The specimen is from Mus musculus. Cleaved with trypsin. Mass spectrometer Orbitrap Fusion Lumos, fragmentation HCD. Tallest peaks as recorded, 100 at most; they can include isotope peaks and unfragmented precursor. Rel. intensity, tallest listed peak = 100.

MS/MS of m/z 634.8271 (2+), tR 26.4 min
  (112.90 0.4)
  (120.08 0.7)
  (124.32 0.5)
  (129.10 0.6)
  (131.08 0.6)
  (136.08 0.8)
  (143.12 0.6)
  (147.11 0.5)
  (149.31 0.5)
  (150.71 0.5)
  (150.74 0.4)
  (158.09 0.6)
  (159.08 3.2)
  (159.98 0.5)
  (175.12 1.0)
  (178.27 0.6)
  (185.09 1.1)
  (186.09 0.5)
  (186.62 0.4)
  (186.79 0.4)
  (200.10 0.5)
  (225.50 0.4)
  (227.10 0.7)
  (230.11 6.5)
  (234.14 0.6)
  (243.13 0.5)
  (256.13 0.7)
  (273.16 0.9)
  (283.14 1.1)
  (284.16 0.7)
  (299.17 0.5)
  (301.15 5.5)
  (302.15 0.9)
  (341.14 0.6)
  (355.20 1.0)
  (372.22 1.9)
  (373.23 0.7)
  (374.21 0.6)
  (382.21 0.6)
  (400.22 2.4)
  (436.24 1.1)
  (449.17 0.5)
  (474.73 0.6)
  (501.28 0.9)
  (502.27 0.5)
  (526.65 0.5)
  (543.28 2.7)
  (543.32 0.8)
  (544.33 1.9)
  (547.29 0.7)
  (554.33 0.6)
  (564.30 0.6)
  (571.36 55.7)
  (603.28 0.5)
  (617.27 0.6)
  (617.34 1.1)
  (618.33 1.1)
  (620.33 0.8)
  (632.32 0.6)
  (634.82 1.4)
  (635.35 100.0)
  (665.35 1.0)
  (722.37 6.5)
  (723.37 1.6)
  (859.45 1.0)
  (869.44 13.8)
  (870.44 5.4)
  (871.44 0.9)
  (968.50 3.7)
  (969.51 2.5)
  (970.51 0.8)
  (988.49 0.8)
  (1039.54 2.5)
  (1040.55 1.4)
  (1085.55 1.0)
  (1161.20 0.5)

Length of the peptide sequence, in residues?
Length: 13 residues.

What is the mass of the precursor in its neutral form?
Computed: 1267.640 Da. Method: (m/z − 1.00728) × 2.

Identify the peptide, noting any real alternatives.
{"TGAAVFGTQTTSK": "confident, 99%"}

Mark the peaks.
147.11,y1
234.14,y2
436.24,y4
564.30,y5
665.35,y6
722.37,y7
869.44,y8
968.50,y9
1039.54,y10
159.08,b2
230.11,b3
301.15,b4
400.22,b5
547.29,b6
129.10,y1-H2O
283.14,b4-H2O
382.21,b5-H2O
131.08,a2
273.16,a4
372.22,a5
200.10,int. GAA
299.17,int. GAAV
120.08,imm(F)
302.15,b4+i
373.23,a5+i
723.37,y7+i
870.44,y8+i
871.44,y8+2i
969.51,y9+i
970.51,y9+2i
1040.55,y10+i

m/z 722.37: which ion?
m/z 722.37 is y7: the last 7 residues (GTQTTSK), charge 1+.